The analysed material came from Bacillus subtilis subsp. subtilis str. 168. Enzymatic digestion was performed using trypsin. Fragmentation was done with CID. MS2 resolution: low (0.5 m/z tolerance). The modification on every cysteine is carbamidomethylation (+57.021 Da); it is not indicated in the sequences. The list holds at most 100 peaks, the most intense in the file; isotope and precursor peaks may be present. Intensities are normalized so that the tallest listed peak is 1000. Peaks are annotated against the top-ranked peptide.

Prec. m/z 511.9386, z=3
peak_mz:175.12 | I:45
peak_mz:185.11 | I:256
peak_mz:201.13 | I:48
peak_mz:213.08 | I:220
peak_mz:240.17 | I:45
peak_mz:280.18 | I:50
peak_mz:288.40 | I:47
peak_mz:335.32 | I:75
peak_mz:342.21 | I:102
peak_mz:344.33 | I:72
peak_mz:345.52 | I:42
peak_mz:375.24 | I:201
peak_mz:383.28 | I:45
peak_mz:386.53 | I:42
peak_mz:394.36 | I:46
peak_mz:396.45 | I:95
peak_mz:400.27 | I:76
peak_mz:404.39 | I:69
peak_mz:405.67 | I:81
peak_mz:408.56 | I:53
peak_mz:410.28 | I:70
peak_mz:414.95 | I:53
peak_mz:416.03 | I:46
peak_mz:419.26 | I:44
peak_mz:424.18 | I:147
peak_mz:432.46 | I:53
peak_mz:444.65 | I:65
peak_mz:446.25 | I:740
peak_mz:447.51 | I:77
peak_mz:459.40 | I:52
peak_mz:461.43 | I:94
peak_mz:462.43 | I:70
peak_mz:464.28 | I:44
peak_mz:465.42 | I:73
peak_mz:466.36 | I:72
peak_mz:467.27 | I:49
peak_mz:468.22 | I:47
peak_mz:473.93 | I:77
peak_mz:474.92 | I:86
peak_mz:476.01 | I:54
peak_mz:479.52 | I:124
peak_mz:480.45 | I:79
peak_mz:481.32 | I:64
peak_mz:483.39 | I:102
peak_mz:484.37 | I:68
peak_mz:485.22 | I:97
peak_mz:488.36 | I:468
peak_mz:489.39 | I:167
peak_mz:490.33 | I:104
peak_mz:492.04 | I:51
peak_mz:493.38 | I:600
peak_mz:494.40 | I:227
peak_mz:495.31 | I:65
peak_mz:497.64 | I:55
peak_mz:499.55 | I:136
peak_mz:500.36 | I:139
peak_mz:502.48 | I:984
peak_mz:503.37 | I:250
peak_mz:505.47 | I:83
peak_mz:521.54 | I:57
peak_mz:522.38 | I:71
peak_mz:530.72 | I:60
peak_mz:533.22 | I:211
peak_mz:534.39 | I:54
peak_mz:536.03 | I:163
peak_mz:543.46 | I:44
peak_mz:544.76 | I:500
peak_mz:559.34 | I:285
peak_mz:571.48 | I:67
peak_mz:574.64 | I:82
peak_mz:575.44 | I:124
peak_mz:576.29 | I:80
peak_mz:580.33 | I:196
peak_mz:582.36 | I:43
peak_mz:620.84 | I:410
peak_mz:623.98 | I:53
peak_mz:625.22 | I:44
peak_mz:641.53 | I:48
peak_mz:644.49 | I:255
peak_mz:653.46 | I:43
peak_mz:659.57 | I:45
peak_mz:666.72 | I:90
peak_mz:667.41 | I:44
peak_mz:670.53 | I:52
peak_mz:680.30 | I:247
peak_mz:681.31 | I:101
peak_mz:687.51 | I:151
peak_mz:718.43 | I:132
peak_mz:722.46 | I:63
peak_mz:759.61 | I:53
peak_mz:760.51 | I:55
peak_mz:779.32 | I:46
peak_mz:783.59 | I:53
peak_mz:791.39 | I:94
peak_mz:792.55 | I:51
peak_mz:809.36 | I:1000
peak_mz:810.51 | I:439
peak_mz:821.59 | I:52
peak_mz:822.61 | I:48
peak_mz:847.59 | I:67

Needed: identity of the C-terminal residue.
Arginine, R.

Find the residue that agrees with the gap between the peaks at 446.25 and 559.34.
With a residue mass of 113.08, leucine or isoleucine (L/I) matches the gap of 113.09.

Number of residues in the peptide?
14 residues long.

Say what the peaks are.
175.12 -> y1 +R, 375.24 -> y3 +SL, 446.25 -> y4 +A, 559.34 -> y5 +L, 687.51 -> y6 +Q, 493.38 -> y13 3+, 718.43 -> b7, 424.18 -> b8 2+ +E, 488.36 -> b9 2+ +Q, 544.76 -> b10 2+ +L, 580.33 -> b11 2+ +A, 680.30 -> b13 2+ +SL

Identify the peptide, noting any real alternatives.
- GPTHEPVEQLASLR - confident

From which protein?
Transketolase (tkt, P45694), residues 470 to 483.

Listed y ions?
y1, y3, y4, y5, y6 and y13.

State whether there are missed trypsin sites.
There are none.